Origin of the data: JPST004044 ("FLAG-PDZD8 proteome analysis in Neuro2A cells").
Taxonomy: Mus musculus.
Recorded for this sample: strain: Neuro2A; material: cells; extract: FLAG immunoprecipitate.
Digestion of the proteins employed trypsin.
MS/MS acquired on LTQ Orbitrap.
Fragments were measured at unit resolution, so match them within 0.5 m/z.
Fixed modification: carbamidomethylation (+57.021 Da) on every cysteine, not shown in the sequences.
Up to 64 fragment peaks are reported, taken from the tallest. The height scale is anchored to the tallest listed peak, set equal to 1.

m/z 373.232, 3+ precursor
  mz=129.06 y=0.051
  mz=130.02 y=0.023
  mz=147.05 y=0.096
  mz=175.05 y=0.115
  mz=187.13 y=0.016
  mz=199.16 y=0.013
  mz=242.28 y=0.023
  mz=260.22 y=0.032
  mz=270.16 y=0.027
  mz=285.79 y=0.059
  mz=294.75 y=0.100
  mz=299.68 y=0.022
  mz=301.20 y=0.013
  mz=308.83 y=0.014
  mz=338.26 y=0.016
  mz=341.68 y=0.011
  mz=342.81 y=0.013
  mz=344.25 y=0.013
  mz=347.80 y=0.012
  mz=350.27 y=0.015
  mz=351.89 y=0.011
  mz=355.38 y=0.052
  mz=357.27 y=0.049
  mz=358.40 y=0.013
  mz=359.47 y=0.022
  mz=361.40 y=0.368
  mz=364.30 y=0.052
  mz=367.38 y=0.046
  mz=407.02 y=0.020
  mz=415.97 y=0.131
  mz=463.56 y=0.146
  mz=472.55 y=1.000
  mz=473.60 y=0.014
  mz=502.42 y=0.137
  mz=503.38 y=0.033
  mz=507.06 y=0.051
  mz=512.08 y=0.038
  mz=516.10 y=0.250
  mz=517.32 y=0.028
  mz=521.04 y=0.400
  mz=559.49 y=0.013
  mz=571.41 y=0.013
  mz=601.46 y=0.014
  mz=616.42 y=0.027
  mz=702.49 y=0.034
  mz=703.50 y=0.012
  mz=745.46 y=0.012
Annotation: y1-H2O+ 129.06, y1+ or a2+ 147.05, b2+ 175.05, y2-H2O+ 242.28, b3-H2O+ 270.16, b6-H2O++ 299.68, y3-H2O+ 355.38, b7-H2O++ 364.30, y7++ 415.97, y8-H2O++ 463.56, y8++ 472.55, y4+ 502.42, y4+ M+1 503.38, y9++ 516.10, y5+ 601.46, b6+ 616.42, y6+ 702.49, y6+ M+1 703.50, b7+ 745.46
Peptide call: SSIKTVELIK
Confidence: confident, 99%
Modified residues: none
Elemental formula: C50H92N12O16
Explained intensity: 61%
Backbone bonds with an ion: 7 of 9
Observed mass: 1116.674 Da